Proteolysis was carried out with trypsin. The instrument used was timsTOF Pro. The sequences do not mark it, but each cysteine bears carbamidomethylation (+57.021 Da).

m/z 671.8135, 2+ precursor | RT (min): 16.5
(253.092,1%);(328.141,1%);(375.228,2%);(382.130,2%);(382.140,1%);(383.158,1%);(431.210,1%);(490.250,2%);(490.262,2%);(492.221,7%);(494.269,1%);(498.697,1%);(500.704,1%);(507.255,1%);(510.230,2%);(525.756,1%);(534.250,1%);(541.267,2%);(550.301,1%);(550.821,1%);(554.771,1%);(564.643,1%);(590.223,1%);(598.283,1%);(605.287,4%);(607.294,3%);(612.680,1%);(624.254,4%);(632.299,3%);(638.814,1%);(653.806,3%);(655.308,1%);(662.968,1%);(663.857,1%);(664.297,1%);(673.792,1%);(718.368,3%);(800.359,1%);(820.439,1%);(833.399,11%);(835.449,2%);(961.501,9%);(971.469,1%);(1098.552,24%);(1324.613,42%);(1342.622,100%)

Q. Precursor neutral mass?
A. 1341.612 Da, from (m/z − 1.00728) × 2.

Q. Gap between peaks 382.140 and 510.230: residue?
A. The gap is 128.090, which matches lysine (K), residue mass 128.095.

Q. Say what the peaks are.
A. 490.262: y4, 605.287: y5, 718.368: y6, 833.399: y7, 961.501: y8, 1098.552: y9, 607.294: y10²⁺, 382.140: b3, 510.230: b4, 541.267: y9-NH3²⁺, 598.283: y10-H2O²⁺, 492.221: b4-H2O, 1342.622: parent, 494.269: int. HKDL

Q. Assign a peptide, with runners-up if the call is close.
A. EDHKDLDDSIR [firm, 99%]